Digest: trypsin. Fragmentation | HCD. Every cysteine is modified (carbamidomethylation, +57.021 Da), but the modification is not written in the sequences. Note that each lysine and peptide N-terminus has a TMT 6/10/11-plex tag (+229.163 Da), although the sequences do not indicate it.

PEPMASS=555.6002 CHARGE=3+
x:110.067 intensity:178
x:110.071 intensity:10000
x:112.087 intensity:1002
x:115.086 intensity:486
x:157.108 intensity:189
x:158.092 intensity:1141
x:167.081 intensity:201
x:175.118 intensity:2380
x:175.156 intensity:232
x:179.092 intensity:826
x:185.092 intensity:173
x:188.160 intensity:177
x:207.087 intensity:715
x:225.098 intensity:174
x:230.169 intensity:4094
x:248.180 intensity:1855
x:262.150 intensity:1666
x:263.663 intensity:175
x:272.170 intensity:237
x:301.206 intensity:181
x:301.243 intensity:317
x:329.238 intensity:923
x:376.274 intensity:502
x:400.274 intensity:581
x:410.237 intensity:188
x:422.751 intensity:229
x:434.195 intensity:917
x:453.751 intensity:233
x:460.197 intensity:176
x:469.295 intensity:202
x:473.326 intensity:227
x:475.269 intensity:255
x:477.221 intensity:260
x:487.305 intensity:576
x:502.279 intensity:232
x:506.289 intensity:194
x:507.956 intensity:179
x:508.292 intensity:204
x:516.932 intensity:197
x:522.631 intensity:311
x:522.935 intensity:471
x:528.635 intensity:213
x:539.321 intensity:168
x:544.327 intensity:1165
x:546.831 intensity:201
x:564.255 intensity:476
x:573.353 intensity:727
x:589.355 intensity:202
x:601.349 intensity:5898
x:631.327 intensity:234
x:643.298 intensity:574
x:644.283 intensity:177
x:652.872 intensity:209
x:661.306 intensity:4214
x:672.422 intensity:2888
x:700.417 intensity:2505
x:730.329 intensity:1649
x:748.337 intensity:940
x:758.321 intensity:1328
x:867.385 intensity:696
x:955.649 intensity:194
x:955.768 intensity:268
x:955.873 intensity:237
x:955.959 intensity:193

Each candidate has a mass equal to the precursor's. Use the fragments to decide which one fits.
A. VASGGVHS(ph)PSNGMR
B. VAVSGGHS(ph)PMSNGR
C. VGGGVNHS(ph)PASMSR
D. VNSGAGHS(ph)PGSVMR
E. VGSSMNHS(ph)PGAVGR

Answer: A

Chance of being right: 99%
Assigned peaks: y1 (175.118), y4 (477.221), y5 (564.255), y6 (661.306), b1 (329.238), b2 (400.274), b3 (487.305), b4 (544.327), b5 (601.349), b6 (700.417), y1-H2O (157.108), y1-NH3 (158.092), y4-NH3 (460.197), y6-H2O (643.298), y6-NH3 (644.283), y7-H3PO4 (730.329), y8-H3PO4 (867.385), y8-H3PO4^2 (434.195), b3-H2O (469.295), b7-H2O^2 (410.237), b8-H3PO4^2 (453.751), b9-H3PO4^2 (502.279), b12-H3PO4^2 (631.327), a1 (301.243), a5 (573.353), a6 (672.422), precursor-H3PO4^3 (522.935), int PS-H2O (167.081), int PS (185.092), immonium H (110.071), immonium R-NH3 (112.087), cleaved tag (230.169)